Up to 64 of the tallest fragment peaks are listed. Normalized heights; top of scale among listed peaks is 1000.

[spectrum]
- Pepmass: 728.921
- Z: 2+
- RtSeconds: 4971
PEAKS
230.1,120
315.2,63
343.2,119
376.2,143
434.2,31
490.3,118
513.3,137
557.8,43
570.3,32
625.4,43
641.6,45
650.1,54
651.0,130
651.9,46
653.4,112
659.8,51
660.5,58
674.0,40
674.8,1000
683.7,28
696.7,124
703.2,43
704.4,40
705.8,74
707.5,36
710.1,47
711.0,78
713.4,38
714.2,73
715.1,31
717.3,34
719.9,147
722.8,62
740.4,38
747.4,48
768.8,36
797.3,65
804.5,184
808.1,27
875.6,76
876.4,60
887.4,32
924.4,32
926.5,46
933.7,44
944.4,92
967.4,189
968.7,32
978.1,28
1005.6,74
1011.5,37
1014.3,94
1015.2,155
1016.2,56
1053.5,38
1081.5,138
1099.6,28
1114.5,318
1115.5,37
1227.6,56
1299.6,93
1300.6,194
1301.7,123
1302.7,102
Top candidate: [+229.1629]-IFYGSFHK[+229.1629]
Assignment confidence: 50%
Alternatives: [+229.1629]-LFYGSFHK[+229.1629] (50%)
Mass alone cannot separate the I and L versions.
Precursor neutral mass: 1455.827 Da
Matched peaks (first sequence): {"315.2": "a(1)", "343.2": "b(1)", "376.2": "y(1)", "490.3": "b(2)", "513.3": "y(2)", "557.8": "y(7)++", "625.4": "a(3)", "653.4": "b(3)", "660.5": "y(3)", "719.9": "parent-H2O++", "747.4": "y(4)", "797.3": "b(5)", "804.5": "y(5)", "926.5": "b(6)-H2O", "944.4": "b(6)", "967.4": "y(6)", "1081.5": "b(7)", "1114.5": "y(7)", "1115.5": "y(7) iso1"}

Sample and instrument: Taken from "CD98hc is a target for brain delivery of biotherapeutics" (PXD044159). The sample was taken from Homo sapiens. Protease used: trypsin. The instrument was Orbitrap Fusion, and the fragmentation method was CID. Expect fragment mass errors of up to 0.5 m/z.